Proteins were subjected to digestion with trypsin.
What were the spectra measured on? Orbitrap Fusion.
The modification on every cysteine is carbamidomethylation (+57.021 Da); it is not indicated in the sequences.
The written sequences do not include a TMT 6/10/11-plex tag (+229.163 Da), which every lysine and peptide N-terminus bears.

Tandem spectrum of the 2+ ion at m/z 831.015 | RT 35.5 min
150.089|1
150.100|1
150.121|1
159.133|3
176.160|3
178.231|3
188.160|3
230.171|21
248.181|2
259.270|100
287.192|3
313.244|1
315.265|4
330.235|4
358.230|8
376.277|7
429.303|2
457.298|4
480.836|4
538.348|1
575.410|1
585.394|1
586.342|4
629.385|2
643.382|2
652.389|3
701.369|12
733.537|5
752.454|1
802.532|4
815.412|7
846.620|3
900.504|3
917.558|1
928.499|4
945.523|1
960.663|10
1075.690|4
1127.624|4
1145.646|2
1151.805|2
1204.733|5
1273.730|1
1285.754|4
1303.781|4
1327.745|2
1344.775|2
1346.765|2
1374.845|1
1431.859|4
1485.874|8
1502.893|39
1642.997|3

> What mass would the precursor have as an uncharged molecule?
1660.015 Da [(m/z − 1.00728) × 2].

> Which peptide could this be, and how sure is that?
#1 GAVEN[Deamidated]NLKK (99%)

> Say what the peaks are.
{"230.17": "intact tag", "287.19": "b1", "330.24": "a2", "358.23": "b2", "376.28": "y1", "429.30": "a3", "457.30": "b3", "480.84": "y4^2", "538.35": "y5^2", "585.39": "int NLK", "586.34": "b4", "643.38": "b8^2", "701.37": "b5", "733.54": "y2", "815.41": "b6", "846.62": "y3", "900.50": "a7", "928.50": "b7", "960.66": "y4", "1075.69": "y5", "1204.73": "y6", "1285.75": "b8", "1374.85": "y8"}

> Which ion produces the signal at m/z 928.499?
You are looking at b7 at m/z 928.499, which corresponds to the first 7 residues (GAVENNL), charge 1+.

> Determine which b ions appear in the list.
b1, b2, b3, b4, b5, b6, b7 and b8.

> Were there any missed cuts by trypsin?
Cleavage was missed after K8, for a total of 1.